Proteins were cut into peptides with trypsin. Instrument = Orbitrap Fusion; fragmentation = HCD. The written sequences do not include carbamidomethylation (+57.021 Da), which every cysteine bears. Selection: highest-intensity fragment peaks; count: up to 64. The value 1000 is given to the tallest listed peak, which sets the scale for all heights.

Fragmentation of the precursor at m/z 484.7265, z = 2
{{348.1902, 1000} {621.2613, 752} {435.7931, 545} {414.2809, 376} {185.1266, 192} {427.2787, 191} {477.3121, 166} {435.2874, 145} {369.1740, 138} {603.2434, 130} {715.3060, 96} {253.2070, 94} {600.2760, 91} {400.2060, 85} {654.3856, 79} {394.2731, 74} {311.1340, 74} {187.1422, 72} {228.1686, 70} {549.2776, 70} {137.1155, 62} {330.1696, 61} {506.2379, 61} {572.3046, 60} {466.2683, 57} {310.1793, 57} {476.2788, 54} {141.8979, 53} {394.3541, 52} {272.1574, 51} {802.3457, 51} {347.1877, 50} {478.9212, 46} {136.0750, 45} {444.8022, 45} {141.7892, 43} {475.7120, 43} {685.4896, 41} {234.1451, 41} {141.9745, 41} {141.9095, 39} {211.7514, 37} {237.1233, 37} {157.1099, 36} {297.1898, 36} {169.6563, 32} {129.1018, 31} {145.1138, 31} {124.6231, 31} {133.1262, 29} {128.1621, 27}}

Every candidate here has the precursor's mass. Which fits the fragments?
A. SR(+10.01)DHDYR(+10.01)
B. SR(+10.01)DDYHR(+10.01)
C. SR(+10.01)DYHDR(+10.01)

A; SR(+10.01)DHDYR(+10.01).

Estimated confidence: secure
Annotation:
- y1, 185.1266
- y2, 348.1902
- y4, 600.2760
- y5, 715.3060
- b3, 369.1740
- b4, 506.2379
- b5, 621.2613
- b5^2, 311.1340
- b2-NH3, 237.1233
- imm. Y, 136.0750